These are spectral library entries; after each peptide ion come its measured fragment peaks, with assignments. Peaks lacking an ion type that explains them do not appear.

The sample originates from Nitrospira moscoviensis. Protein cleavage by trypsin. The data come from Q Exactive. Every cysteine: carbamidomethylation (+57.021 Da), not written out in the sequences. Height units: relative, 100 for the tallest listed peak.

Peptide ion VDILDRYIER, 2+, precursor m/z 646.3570
102.056	15	Imm-E
112.088	24	Imm-R-NH3
136.076	62	Imm-Y
157.109	11	y1-H2O
158.093	14	y1-NH3
175.119	100	y1
187.109	10	a2
215.104	18	b2
328.189	8	b3
368.710	43	y5++
539.308	80	y8++
580.313	14	y4
719.383	7	y5-NH3
834.409	17	y6-NH3
947.498	16	y7-NH3
Assignment confidence: confident

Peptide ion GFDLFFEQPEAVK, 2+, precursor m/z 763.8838
120.081	69	Imm-F
129.103	29	y1-H2O
130.087	10	y1-NH3
147.113	18	y1
177.103	60	a2
199.108	10	internal-PE-CO
201.124	16	internal-DL-CO
205.098	52	b2
227.103	22	internal-PE
229.119	10	internal-DL
233.165	10	internal-LF-CO
246.182	7	y2
258.109	6	internal-EQ
261.159	8	internal-LF
263.103	9	internal-FD
267.149	12	internal-FF-CO
277.118	6	internal-FE
295.145	9	internal-FF
298.140	30	internal-PEA
317.219	16	y3
320.125	100	b3
376.188	7	internal-FDL
397.209	17	internal-PEAV
433.214	5	b4
543.315	65	y5
653.364	7	y6-H2O
654.349	16	y6-NH3
671.367	5	y6
800.415	16	y7
947.485	32	y8
1094.553	17	y9
Assignment confidence: confident

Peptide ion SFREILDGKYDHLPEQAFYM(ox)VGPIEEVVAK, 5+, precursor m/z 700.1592
270.182	23	internal-VVA
311.107	9	internal-YM(ox)
317.220	19	y3
340.188	20	internal-LPE
355.162	35	internal-PEQ
358.164	16	internal-EEV
416.289	16	y4
426.199	11	internal-PEQA
442.759	36	y8++
469.231	32	internal-PIEE
471.266	11	y9++
520.257	10	b4
545.328	19	y5
568.300	32	internal-PIEEV
573.268	9	internal-PEQAF
633.336	17	b5
643.660	17	b16+++
643.990	28	b16+++ isotope
667.340	47	b17+++
674.376	62	y6
731.352	20	b12++
787.460	31	y7
787.904	48	b13++
861.448	59	b7
884.512	100	y8
941.533	44	y9
964.979	10	b16++
965.480	15	b16++ isotope
1000.503	51	b17++
1074.033	48	b18++
Assignment confidence: confident